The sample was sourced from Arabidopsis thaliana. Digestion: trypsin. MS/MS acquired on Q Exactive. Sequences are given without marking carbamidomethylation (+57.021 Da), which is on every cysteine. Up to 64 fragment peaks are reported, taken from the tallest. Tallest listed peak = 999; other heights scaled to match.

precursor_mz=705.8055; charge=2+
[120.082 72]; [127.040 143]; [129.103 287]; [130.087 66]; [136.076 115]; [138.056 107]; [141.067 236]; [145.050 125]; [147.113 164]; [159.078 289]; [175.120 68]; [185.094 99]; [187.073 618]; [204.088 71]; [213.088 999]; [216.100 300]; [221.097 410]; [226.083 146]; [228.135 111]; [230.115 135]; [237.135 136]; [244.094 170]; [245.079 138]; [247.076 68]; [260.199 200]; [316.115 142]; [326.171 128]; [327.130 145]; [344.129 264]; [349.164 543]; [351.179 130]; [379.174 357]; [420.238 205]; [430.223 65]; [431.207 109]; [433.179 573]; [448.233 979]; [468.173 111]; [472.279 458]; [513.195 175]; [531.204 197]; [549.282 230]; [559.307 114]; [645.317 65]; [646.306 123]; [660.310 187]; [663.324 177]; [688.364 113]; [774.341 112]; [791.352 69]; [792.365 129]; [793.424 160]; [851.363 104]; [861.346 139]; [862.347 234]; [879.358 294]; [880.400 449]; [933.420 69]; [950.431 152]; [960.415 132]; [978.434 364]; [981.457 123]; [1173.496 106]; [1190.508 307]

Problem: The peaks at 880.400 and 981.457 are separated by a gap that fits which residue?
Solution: Here the gap is 101.057, a match for threonine (T) with its residue mass of 101.048.

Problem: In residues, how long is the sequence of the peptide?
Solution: 13 residues long.

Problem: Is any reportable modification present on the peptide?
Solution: No, none to report.

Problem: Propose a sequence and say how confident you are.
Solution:
1. ADENTPNHVPDMA 99%

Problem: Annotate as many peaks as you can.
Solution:
159.078	a2
187.073	b2
221.097	y2
316.115	b3
344.129	internal-PDM
349.164	internal-PNH
351.179	internal-NHV
433.179	y4
448.233	internal-PNHV
513.195	b5-H2O
531.204	b5
660.310	internal-PNHVPD
851.363	a8
861.346	b8-H2O
862.347	b8-NH3
879.358	b8
880.400	y8
950.431	a9
960.415	b9-H2O
978.434	b9
981.457	y9
1173.496	b11-NH3
1190.508	b11

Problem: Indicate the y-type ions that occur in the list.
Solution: y2, y4, y8 and y9.

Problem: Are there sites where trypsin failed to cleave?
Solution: No.

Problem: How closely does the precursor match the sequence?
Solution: Error +5.9 ppm vs. calculated m/z 705.8013.

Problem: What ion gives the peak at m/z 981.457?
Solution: The identity of the m/z 981.457 peak is y9: the last 9 residues (TPNHVPDMA), charge 1+.